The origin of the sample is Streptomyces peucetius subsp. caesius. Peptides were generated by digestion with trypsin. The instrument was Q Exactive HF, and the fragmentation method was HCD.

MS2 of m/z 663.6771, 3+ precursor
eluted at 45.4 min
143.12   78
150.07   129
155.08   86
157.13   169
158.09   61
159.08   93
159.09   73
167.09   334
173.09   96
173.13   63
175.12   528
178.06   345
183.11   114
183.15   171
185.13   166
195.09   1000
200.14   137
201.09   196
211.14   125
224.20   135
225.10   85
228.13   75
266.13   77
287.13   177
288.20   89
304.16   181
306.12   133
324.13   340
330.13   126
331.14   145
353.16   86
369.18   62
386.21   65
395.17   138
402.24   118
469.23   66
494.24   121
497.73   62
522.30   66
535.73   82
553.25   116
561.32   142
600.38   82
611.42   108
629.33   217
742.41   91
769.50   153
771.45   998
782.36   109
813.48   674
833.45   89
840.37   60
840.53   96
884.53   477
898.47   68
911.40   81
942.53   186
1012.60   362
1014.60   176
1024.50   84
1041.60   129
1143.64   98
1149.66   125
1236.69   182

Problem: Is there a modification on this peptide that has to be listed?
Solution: Yes. Modification list: carbamidomethylation on C6.

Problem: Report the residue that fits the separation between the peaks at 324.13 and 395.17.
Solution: The spacing of 71.04 matches alanine (A), whose residue mass is 71.04.

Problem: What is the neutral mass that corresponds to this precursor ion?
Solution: Multiplying (m/z − 1.00728) by 3 gives a neutral mass of 1988.009 Da.

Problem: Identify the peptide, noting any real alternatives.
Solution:
* GHEAVC(+57.02)VSHQLPIWTVR, probability 99%

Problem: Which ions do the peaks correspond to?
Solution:
- y(1)-NH3, 158.09
- imm. W, 159.09
- a(2), 167.09
- int EA-CO, 173.09
- y(1), 175.12
- int LP-CO, 183.15
- b(2), 195.09
- int EA, 201.09
- int LP, 211.14
- int SH, 225.10
- int HQ, 266.13
- b(3)-H2O, 306.12
- b(3), 324.13
- int SHQ, 353.16
- b(4), 395.17
- b(5), 494.24
- b(10)²⁺, 553.25
- y(4), 561.32
- y(6), 771.45
- y(14)²⁺, 833.45
- b(8), 840.37
- y(7), 884.53
- y(8), 1012.60
- y(9), 1149.66
- y(10), 1236.69

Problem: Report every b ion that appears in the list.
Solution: b2, b3, b4, b5, b8 and b10.

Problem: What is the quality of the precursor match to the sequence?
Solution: The theoretical value, m/z 663.6756, yields a relative error of +2.2 ppm.

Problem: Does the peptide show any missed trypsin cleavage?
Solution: The peptide contains none.

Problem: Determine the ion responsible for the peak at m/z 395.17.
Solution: m/z: 395.17 | Ion: b(4) | Description: the first 4 residues (GHEA), charge 1+